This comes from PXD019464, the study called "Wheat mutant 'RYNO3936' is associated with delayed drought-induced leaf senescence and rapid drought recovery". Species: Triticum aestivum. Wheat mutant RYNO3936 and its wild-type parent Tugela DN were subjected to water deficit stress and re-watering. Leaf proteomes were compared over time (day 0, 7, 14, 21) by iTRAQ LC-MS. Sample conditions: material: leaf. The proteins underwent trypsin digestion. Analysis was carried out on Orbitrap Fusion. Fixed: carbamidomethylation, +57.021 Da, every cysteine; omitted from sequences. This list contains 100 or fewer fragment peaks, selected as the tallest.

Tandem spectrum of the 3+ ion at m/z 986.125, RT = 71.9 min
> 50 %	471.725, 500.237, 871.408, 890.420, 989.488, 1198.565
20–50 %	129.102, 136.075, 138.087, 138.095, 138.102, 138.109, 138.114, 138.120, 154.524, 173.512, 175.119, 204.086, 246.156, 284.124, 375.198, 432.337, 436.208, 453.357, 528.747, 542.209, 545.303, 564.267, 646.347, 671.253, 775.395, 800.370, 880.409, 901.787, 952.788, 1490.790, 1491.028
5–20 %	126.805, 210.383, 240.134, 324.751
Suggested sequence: AM(+15.99)RPDAAAAAGAGAPADEEEVVDETGIEAR (high)
Mods: oxidation on M2
Elemental formula: C120H194N36O49S
Intensity explained: 59%
Protein match: NAC-A/B domain-containing protein (LOC123099009, A0A3B6JRI1)
Species: Triticum aestivum
Peak identities: y(1) (175.119), internal APA (240.134), y(2) (246.156), internal PDA (284.124), y(3) (375.198), b(9)^2 (436.208), b(10)^2 (471.725), b(11)^2 (500.237), internal PADEE (542.209), y(5) (545.303), b(13)^2 (564.267), y(6) (646.347), internal PADEEE (671.253), y(7) (775.395), b(8) (800.370), b(9) (871.408), y(8) (890.420), y(9) (989.488), b(14) (1198.565)